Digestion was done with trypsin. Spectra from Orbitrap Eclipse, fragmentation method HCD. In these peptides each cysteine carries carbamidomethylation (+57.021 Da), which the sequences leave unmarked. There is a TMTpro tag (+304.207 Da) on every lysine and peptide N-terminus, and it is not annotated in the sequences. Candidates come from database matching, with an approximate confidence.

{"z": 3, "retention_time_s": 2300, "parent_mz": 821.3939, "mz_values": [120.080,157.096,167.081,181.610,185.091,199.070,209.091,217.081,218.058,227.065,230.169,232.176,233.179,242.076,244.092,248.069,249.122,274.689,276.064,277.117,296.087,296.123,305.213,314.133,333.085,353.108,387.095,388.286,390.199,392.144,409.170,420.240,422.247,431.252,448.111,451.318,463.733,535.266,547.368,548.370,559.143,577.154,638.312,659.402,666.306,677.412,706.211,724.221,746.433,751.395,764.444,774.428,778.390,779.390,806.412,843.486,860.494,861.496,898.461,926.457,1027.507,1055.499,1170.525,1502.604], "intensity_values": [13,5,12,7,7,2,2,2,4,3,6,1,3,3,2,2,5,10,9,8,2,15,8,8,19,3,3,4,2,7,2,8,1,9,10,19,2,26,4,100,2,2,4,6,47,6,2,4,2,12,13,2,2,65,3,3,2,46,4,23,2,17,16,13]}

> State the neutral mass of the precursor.
With 1.00728 as the proton mass, (m/z − 1.00728) × 3 = 2461.160 Da.

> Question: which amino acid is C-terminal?
The residue is lysine (K).

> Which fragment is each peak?
y1 +K at 451.318, y2 +P at 548.370, y2^2+ at 274.689, y3 +E at 677.412, y4 +S at 764.444, y5 +P at 861.496, y5^2+ at 431.252, b1 +D at 420.240, b2 +D at 535.266, b3 +M at 666.306, b4 +I at 779.390, b5 +F at 926.457, b6 +E at 1055.499, b7 +D at 1170.525, b10 +CGD at 1502.604, y3-18 at 659.402, y4-18 at 746.433, y5-18 at 843.486, y5-18^2+ at 422.247, a3 at 638.312, a4 at 751.395, a5 at 898.461, a6 at 1027.507, internal-PS-28 at 157.096, internal-PS-18 at 167.081, internal-PS at 185.091, internal-SE-18 at 199.070, internal-SE at 217.081, internal-CG at 218.058, internal-DC-28 at 248.069, internal-FE-28 at 249.122, internal-DC at 276.064, internal-FE at 277.117, internal-PSE-18 at 296.123, internal-PSE at 314.133, internal-DCG at 333.085, internal-IFE at 390.199, internal-FED at 392.144, internal-DCGD at 448.111, immonium F at 120.080, tag ion at 305.213

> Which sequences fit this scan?
DDMIFEDCGDVPSEPK
Estimated probability: 99%